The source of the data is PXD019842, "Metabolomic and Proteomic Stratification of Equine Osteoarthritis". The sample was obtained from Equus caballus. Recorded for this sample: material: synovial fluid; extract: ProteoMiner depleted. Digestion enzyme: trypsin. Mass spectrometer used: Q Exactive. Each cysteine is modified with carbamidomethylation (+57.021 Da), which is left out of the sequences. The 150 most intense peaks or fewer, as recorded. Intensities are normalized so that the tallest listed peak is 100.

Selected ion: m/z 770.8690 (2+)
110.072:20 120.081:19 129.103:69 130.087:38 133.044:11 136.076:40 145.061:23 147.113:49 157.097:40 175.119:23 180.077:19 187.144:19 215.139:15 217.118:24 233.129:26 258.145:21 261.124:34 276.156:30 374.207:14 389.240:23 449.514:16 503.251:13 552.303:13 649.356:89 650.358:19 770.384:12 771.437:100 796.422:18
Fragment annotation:
147.113  y1 +K
276.156  y2 +E
389.240  y3 +L
552.303  y4 +Y
649.356  y5 +P
796.422  y6 +F
157.097  b2 +VG
130.087  y1-NH3
258.145  y2-H2O
129.103  a2
145.061  internal GS
233.129  internal PY-CO
261.124  internal PY
374.207  internal PYL
503.251  internal PYLE
120.081  imm(F)
136.076  imm(Y)
650.358  y5 isotope
Sequences that fit:
- VGSGDTNNFPYLEK (prob. 99%)
Modifications: none; Precursor error: +1.9 ppm; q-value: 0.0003; Protein: N-acetylneuraminate-9-phosphate synthase (NANS, F6YM24); Taxon: Equus caballus; Residues whose order the peaks leave open: V1-G2, S3-N8